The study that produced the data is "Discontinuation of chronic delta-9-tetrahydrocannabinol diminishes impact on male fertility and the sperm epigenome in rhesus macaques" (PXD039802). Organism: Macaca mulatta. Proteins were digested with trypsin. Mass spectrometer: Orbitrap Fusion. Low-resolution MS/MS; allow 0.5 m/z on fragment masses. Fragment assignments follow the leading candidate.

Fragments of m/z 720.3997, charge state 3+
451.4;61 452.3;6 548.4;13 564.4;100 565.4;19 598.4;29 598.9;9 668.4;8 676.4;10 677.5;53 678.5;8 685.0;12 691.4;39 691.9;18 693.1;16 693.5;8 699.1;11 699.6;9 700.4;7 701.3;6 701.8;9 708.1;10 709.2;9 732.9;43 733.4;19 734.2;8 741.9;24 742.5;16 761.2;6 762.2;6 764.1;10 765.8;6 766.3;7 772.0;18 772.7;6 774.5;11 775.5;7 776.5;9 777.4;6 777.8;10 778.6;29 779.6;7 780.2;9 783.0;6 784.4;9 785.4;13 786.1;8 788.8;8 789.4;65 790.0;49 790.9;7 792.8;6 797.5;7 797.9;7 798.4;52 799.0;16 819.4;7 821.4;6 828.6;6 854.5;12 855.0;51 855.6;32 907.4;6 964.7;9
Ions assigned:
| m/z | ion |
|---|---|
| 451.4 | y(1) |
| 452.3 | y(1) M+1 |
| 564.4 | y(2) |
| 565.4 | y(2) M+1 |
| 598.4 | b(7)^2 |
| 676.4 | a(3) |
| 677.5 | y(3) |
| 678.5 | y(3) M+1 |
| 691.4 | b(8)^2 |
| 732.9 | b(9)-18^2 |
| 741.9 | b(9)^2 |
| 778.6 | y(4) |
| 779.6 | y(4) M+1 |
| 789.4 | b(10)-18^2 |
| 798.4 | b(10)^2 |
| 819.4 | b(4) |
| 855.0 | b(11)^2 |
| 964.7 | y(5) |
What it could be:
  [TMTpro]-YHVDTQM[Oxidation]WTILK[TMTpro] - high
Elemental formula: C87[13C]14H157N19[15N]4O26S
Theoretical neutral mass: 2158.1742 Da
Precursor error: +1.4 ppm
Share of listed intensity explained: 55%
Cleavages seen: 6 of 11